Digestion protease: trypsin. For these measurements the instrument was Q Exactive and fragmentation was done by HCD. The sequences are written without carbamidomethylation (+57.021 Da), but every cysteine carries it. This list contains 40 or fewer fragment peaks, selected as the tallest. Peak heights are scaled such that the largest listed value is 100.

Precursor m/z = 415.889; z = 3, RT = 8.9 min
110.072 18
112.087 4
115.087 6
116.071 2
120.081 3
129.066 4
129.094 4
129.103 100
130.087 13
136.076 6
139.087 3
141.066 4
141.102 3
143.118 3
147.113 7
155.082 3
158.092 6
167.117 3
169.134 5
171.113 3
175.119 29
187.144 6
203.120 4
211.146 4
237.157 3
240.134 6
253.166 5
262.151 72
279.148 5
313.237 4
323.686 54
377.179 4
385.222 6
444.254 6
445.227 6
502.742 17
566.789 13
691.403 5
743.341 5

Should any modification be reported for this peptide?
No modification to report.

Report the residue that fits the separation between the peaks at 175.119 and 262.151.
A difference of 87.032 is observed; it matches serine (S), residue mass 87.032.

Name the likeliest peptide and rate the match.
1. LKDQDLRDSR (0.99)

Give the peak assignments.
175.119	y1 +R
262.151	y2 +S
377.179	y3 +D
323.686	y5++ +LR
445.227	y7++ +QD
502.742	y8++ +D
566.789	y9++ +K
158.092	y1-NH3
385.222	internal DLR
112.087	Imm-R-NH3

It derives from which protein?
U3 small nucleolar RNA-associated protein NOL7 (NOL7, Q9UMY1), residues 177 to 186.

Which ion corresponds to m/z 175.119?
The m/z 175.119 peak is y1, meaning the last residue (R), charge 1+.